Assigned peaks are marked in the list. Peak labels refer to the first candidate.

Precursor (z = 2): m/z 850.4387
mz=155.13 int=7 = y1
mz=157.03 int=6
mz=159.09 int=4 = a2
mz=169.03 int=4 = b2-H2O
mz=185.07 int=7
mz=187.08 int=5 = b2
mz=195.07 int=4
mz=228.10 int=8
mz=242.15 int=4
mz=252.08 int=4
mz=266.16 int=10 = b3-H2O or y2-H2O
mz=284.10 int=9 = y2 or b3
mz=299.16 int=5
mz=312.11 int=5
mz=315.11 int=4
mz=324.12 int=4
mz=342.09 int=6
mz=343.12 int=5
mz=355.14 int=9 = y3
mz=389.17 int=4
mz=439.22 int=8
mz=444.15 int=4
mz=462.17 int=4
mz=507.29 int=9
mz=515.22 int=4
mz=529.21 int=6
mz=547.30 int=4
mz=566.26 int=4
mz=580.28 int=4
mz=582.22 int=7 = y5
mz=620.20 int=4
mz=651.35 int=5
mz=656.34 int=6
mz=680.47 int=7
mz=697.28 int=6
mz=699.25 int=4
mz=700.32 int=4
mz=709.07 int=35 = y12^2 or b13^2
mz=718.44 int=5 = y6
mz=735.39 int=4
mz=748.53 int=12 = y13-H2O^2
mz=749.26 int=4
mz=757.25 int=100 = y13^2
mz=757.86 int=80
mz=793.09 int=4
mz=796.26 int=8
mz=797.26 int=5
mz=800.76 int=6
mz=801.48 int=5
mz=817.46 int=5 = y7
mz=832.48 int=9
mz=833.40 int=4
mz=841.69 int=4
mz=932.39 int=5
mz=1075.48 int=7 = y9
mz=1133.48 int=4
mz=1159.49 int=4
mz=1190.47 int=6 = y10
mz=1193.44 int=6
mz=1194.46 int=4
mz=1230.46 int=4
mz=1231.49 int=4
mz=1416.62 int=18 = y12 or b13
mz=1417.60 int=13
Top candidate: VSPPEDEEVK[+8.0142]NLAEK[+8.0142] (99%)
Modified residues: a heavy SILAC label on K10 and a heavy SILAC label on K15; Elemental formula: C60[13C]12H118N14[15N]4O28; Calculated monoisotopic mass: 1698.8647 Da; Share of listed intensity explained: 43%; Cleavages seen: 8 of 14; Stretches of unproven order: V1-S2, P3-E5, N11-L12, A13-E14

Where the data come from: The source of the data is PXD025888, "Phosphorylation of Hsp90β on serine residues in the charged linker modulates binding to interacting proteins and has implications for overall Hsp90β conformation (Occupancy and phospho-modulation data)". Sample organism: Homo sapiens. Note that the instrument was Orbitrap Fusion. Expect fragment mass errors of up to 0.5 m/z.